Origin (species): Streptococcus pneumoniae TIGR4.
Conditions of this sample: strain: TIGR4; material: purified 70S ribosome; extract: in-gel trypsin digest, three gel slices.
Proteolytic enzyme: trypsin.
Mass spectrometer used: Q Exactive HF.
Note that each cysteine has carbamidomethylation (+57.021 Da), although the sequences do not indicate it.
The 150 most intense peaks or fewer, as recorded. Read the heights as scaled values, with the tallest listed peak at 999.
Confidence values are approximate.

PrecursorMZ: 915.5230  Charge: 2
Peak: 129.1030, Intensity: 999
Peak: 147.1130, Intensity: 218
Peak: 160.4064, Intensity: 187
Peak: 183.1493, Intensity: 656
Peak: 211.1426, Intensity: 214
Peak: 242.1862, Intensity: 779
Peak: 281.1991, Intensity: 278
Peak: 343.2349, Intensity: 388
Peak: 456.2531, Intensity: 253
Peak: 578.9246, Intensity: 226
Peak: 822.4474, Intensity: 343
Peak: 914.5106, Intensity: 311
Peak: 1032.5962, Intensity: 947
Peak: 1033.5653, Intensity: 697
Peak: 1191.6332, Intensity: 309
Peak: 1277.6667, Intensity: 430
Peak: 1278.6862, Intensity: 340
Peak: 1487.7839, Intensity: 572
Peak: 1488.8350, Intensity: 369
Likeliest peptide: LKTPISGTPIGETAFAVK, 0.90
Mods: none | Elemental formula: C84H140N20O25 | Mass error: +0.9 ppm | Backbone bonds with an ion: 5 of 17 | Source protein: Amino acid ABC transporter, amino acid-binding protein/permease protein (SP_1241, A0A0H2UQ91) | Protein positions: 437-454 | Protein's organism: Streptococcus pneumoniae | Observed mass: 1829.031 Da | Residues whose order the peaks leave open: L1-K2, P4-I5, S6-I10, G11-V17
Marked peaks: 147.1130 (y(1)+ +K), 822.4474 (y(8)+), 1277.6667 (y(13)+), 1487.7839 (y(15)+ +PI), 242.1862 (b(2)+ +LK), 343.2349 (b(3)+ +T), 129.1030 (y(1)-H2O+), 1278.6862 (b(13)-NH3+)